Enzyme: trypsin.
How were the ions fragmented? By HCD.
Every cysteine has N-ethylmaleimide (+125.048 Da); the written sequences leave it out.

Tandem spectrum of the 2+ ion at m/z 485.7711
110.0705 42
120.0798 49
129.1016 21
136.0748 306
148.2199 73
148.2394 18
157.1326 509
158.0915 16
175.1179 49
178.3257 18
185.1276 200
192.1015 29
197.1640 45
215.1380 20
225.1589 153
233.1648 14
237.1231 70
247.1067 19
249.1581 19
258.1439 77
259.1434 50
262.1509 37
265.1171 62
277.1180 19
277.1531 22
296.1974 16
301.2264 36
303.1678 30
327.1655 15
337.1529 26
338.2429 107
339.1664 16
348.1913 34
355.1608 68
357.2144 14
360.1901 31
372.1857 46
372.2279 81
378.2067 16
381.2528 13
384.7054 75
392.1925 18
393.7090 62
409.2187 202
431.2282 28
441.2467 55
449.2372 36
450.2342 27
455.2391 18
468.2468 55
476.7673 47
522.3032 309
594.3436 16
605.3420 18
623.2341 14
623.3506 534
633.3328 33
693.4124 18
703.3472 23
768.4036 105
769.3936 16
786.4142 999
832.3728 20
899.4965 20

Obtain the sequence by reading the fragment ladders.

The uncharged mass of the precursor at m/z 485.7711 (2+) is 969.528 Da.

Starting from water plus a proton (19.018), the y series reads from the C-terminus:
y1 175.1179: +156.1001 = R
y2 262.1509: +87.0330 = S
y3 409.2187: +147.0678 = F
y4 522.3032: +113.0845 = L/I
y5 623.3506: +101.0474 = T
y6 786.4142: +163.0636 = Y
y7 899.4965: +113.0823 = L/I
MH+ - last y ion: 71.04 = A

b ions in order from the N-terminus, measured from a proton (1.007):
b2 185.1276: +184.1203 = maybe A + L/I; order not shown
b3 348.1913: +163.0637 = Y
b4 449.2372: +101.0459 = T

ALYTLFSR matches; calculated mass 969.528 Da. The steps do not tell L from I, so the letters chosen there are not shown by the ladders.

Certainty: secure
Matched peaks: 120.0798: F immonium, 136.0748: Y immonium, 157.1326: a2+, 158.0915: y1-NH3+, 175.1179: y1+, 185.1276: b2+, 215.1380: int. TL, 237.1231: int. YT-CO, 247.1067: int. YT-H2O, 249.1581: int. LY-CO, 262.1509: y2+, 265.1171: int. YT, 277.1531: int. LY, 348.1913: b3+, 384.7054: y6-H2O++, 392.1925: y3-NH3+, 393.7090: y6++, 409.2187: y3+, 431.2282: b4-H2O+, 441.2467: y7-H2O++, 449.2372: b4+, 476.7673: precursor-H2O++, 522.3032: y4+, 605.3420: y5-H2O+, 623.3506: y5+, 768.4036: y6-H2O+, 769.3936: y6-NH3+, 786.4142: y6+, 899.4965: y7+